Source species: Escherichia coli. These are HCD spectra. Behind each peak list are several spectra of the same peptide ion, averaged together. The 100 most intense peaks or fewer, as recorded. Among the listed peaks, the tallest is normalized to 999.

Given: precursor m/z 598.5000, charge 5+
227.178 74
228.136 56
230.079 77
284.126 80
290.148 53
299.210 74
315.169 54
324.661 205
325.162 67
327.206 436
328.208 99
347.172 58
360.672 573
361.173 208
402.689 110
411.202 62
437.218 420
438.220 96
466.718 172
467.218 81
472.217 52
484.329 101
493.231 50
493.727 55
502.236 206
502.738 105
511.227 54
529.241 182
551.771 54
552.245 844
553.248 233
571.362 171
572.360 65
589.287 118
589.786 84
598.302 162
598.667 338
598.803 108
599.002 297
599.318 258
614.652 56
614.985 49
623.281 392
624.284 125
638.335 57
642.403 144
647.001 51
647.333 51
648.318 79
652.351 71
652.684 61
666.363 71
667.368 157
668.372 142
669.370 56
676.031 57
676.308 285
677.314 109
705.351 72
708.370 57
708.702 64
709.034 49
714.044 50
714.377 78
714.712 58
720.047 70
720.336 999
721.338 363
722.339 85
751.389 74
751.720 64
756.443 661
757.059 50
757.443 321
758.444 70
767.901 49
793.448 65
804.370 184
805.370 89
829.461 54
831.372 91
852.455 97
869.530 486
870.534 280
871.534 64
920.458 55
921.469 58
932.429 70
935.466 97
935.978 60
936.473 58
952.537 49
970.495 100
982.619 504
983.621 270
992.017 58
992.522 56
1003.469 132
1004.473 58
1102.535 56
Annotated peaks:
290.148: y2
437.218: y3
552.245: y4
623.281: y5
720.336: y6
360.672: y6(2+)
472.217: b4
529.241: b5
676.308: b6
804.370: b7
402.689: b7(2+)
932.429: b8
466.718: b8(2+)
1003.469: b9
502.236: b9(2+)
1102.535: b10
551.771: b10(2+)
992.017: b18(2+)
714.377: b20(3+)
757.059: b21(3+)
831.372: y7-17
511.227: b5-18
493.231: b9-18(2+)
493.727: b9-17(2+)
648.318: a6
284.126: int. PAD
327.206: int. NVL
328.208: int. NVL+i
361.173: y6(2+)+i
438.220: y3+i
467.218: b8(2+)+i
502.738: b9(2+)+i
553.248: y4+i
624.284: y5+i
677.314: b6+i
714.712: b20(3+)+i
721.338: y6+i
722.339: y6+2i
805.370: b7+i
992.522: b18(2+)+i
1004.473: b9+i
Call: ERGEGFQQAVAAHKFNVLASQPADFDR, confident
Mods: none; Chemical formula: C131H198N40O41; Calculated monoisotopic mass: 2987.4638 Da; Backbone bonds with an ion: 14 of 26; Order not fixed by the main ion series: E1-E4, A11-L18, A19-S20, D26-R27